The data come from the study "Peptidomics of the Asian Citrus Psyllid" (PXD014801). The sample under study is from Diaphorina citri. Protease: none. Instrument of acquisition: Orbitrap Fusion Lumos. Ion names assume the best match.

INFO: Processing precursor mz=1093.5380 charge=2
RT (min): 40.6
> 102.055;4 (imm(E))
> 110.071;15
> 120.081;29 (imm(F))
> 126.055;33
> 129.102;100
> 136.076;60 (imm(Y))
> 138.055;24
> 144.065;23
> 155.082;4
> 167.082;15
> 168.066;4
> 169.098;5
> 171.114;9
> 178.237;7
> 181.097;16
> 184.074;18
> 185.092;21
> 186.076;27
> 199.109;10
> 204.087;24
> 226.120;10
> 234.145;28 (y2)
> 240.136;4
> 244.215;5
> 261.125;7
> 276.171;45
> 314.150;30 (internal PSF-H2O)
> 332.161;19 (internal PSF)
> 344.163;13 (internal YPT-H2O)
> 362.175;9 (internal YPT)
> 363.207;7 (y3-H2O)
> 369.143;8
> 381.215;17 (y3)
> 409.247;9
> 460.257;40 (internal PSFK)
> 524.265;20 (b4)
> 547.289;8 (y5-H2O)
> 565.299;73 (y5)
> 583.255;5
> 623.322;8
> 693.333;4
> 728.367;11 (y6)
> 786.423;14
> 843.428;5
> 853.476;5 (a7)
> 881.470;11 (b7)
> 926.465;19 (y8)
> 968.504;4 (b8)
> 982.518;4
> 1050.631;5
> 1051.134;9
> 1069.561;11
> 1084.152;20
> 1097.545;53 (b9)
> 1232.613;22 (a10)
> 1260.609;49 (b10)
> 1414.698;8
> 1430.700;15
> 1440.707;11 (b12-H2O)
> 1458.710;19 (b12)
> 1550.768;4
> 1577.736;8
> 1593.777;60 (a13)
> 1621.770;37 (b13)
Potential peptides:
1. GFYRPFISEYPTYPSFKS (prob. 99%)
Mods: none
Calculated monoisotopic mass: 2185.0520 Da
Bond coverage: 9 of 17
From protein: Uncharacterized protein LOC103524647 isoform X1 (LOC103524647, A0A1S3DUM4)
Taxon: Diaphorina citri
Stretches of unproven order: G1-R4, P5-I7, P11-T12, P14-S15, K17-S18